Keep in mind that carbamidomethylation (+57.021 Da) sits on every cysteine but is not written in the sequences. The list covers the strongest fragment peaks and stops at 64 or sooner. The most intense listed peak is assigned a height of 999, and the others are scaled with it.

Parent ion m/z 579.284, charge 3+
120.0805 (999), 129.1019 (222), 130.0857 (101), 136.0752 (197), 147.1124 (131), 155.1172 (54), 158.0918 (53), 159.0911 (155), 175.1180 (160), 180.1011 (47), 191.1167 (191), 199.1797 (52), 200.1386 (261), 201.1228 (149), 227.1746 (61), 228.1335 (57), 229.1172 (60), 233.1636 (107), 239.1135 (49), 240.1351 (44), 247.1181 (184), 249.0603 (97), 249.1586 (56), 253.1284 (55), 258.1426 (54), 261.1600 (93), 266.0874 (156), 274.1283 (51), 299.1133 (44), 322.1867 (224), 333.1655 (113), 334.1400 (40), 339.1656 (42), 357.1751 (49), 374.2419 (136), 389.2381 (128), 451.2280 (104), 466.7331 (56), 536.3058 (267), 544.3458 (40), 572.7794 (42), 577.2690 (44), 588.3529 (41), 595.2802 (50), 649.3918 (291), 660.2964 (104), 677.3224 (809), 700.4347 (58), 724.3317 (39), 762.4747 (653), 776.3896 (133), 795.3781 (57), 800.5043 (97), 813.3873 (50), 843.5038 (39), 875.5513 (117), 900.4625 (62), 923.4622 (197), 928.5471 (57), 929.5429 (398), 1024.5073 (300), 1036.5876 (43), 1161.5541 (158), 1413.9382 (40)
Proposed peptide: FADLQHTFVPEEFR
Match confidence: 99%
Mods: none
Molecular formula: C81H114N20O23
Theoretical neutral mass: 1734.8366 Da
Explained intensity: 44%
Cleavages seen: 9 of 13
Precursor neutral mass: 1734.830 Da
Annotated peaks: Imm-F = 120.0805; y_1-NH3 = 158.0918; y_1 = 175.1180; a_2 = 191.1167; int(DL-CO) = 201.1228; int(DL) = 229.1172; int(HT) = 239.1135; y_2 = 322.1867; b_3 = 334.1400; y_5^2 = 339.1656; int(DLQ) = 357.1751; y_3 = 451.2280; y_9-NH3^2 = 572.7794; y_5-NH3 = 660.2964; y_5 = 677.3224; y_6 = 776.3896; b_7-H2O = 795.3781; b_7 = 813.3873; y_7 = 923.4622; y_8 = 1024.5073; y_9 = 1161.5541

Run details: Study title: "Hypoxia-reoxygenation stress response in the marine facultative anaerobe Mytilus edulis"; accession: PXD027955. Sample organism: Mytilus edulis. The peptides come from proteins digested with trypsin. The experiment used Q Exactive as its mass spectrometer.